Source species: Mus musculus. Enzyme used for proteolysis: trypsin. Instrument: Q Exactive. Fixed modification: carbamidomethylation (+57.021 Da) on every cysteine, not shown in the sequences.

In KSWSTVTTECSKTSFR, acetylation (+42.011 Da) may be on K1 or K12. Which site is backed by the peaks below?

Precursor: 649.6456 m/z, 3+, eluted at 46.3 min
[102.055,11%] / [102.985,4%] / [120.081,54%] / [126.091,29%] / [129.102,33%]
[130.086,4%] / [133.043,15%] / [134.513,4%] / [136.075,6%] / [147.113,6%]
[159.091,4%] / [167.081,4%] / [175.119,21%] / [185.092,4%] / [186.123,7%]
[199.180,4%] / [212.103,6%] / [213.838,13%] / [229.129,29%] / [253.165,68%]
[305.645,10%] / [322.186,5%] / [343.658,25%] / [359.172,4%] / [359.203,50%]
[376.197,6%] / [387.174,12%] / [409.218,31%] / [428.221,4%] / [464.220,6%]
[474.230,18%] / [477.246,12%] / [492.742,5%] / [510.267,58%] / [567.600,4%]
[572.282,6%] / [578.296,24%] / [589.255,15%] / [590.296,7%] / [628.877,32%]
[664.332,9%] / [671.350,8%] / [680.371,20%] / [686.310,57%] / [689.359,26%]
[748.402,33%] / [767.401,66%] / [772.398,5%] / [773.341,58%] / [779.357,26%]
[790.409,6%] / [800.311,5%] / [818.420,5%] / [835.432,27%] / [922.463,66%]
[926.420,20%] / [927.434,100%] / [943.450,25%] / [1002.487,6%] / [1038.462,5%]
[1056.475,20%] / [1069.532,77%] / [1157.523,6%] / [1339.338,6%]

Site = K12; peptide = KSWSTVTTECSK[+42.0106]TSFR. Looking at b6 at 689.359, y6 at 767.401 and y7 at 927.434, the match is with K12, not with K1.

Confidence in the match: 99%
Peak annotations: imm E = 102.055, imm F = 120.081, imm K(ac)-NH3 = 126.091, imm C(cam) = 133.043, imm W = 159.091, y1 = 175.119, y2 = 322.186, y3 = 409.218, y7 2+ = 464.220, y4 = 510.267, b5-H2O = 572.282, b5 = 590.296, b6-H2O = 671.350, y5 = 680.371, b6 = 689.359, y6 = 767.401, b7-H2O = 772.398, b7 = 790.409, y7 = 927.434, b9-H2O = 1002.487, y8-H2O = 1038.462, y8 = 1056.475, y9 = 1157.523